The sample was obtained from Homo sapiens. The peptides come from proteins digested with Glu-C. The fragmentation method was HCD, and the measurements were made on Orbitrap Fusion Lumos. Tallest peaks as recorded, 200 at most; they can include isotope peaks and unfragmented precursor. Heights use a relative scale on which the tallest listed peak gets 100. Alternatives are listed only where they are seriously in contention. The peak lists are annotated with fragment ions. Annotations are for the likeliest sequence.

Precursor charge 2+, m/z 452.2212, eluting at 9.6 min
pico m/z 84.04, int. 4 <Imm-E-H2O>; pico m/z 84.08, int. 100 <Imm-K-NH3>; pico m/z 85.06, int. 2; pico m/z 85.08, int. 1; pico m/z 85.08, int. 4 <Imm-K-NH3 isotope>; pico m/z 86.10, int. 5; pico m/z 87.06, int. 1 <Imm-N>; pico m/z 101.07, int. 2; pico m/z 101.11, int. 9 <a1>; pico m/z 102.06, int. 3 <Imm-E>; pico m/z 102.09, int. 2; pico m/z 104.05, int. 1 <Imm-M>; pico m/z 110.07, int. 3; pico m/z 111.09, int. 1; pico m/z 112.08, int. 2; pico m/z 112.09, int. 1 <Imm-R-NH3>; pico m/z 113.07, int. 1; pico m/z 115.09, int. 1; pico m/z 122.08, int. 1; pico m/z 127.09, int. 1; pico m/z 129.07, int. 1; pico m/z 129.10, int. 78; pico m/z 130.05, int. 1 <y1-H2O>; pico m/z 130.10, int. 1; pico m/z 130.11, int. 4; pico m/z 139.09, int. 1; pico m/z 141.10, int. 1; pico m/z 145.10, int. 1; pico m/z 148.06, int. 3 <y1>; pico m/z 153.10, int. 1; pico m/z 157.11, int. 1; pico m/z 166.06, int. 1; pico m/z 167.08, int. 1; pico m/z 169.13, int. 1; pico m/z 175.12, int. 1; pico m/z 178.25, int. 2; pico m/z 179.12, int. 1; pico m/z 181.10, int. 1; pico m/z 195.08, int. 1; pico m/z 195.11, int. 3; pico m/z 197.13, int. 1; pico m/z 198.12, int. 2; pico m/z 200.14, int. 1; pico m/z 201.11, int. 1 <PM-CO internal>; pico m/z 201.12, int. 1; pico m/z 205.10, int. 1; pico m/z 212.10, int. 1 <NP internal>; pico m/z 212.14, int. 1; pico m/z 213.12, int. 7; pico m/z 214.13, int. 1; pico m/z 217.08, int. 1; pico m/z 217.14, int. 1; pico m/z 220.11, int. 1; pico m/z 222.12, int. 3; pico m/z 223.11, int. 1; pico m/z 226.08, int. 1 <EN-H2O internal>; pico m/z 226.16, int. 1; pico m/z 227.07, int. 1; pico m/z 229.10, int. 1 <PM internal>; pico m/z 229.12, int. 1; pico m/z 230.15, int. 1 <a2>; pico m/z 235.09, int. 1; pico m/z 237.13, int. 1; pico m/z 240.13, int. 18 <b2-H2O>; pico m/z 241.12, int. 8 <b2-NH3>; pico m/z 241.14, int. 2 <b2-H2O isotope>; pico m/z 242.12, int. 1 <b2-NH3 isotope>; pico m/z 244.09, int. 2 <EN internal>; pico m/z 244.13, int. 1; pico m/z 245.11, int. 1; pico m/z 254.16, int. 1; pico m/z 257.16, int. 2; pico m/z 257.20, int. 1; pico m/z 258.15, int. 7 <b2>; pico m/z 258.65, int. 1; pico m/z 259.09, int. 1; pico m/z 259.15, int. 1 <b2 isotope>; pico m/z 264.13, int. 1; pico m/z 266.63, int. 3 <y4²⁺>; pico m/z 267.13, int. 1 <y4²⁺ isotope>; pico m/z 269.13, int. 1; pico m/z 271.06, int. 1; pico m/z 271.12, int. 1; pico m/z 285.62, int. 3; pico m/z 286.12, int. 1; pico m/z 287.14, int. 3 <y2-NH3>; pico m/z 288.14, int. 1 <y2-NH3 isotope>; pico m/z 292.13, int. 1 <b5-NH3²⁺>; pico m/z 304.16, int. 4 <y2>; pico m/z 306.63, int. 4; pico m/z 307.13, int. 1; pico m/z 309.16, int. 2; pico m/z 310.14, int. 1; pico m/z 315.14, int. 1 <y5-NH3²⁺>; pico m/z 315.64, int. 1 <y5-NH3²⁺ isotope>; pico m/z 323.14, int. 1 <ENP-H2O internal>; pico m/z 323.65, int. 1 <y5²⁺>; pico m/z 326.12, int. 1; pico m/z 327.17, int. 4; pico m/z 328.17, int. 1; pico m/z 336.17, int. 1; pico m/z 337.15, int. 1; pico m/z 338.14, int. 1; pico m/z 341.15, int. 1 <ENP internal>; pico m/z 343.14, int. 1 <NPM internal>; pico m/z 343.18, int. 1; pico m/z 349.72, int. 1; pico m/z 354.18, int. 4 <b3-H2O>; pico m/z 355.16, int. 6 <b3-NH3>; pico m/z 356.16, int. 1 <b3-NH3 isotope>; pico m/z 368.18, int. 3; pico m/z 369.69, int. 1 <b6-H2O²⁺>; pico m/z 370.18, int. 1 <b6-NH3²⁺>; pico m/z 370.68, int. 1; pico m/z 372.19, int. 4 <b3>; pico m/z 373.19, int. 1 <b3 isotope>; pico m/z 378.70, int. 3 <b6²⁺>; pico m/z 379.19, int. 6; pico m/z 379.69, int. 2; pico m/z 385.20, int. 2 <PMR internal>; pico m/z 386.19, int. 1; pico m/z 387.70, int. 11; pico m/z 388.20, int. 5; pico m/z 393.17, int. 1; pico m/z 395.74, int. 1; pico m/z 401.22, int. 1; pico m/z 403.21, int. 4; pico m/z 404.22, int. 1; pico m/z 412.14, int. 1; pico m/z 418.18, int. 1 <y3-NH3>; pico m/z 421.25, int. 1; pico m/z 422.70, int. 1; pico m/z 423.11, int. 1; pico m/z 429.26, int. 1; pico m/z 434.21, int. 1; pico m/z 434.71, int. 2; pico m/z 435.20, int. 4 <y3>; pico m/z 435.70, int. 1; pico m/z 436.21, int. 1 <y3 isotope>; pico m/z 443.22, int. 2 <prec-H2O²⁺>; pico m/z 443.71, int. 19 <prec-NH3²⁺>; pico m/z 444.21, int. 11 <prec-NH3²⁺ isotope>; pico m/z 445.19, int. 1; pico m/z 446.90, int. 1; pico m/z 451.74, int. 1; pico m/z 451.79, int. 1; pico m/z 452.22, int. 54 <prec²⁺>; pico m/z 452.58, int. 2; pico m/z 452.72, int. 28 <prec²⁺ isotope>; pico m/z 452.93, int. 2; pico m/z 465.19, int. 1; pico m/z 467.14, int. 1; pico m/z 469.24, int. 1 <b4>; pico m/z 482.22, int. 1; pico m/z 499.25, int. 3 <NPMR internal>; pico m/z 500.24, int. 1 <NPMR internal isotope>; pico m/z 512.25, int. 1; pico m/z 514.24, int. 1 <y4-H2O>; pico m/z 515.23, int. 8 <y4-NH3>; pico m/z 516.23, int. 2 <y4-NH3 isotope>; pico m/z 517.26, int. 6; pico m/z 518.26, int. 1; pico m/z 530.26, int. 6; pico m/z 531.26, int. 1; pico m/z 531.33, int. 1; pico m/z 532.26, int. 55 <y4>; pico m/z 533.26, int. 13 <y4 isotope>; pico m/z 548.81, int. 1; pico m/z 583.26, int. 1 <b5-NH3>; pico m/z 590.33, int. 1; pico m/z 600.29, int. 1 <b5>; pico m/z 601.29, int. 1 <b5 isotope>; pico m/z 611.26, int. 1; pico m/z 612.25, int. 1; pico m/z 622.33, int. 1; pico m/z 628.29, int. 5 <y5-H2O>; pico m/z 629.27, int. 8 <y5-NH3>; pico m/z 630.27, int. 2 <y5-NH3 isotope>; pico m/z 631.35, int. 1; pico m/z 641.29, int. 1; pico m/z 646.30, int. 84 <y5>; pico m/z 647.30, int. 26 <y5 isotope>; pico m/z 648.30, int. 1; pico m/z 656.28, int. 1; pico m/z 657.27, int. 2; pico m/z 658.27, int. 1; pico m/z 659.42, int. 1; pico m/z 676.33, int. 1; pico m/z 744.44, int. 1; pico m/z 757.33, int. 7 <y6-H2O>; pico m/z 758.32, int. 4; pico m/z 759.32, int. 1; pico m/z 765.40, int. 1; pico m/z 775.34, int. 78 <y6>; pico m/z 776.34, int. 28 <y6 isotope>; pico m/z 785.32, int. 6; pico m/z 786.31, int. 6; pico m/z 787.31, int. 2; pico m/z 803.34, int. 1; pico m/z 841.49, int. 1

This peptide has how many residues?
Length: 7 residues.

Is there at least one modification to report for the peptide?
Nope.

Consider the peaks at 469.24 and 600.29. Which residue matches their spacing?
The separation is 131.05, consistent with methionine (M) at residue mass 131.04.

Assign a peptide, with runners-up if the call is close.
KENPMRE (99%)

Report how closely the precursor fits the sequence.
m/z calculated: 452.2213. Resulting error: -0.2 ppm.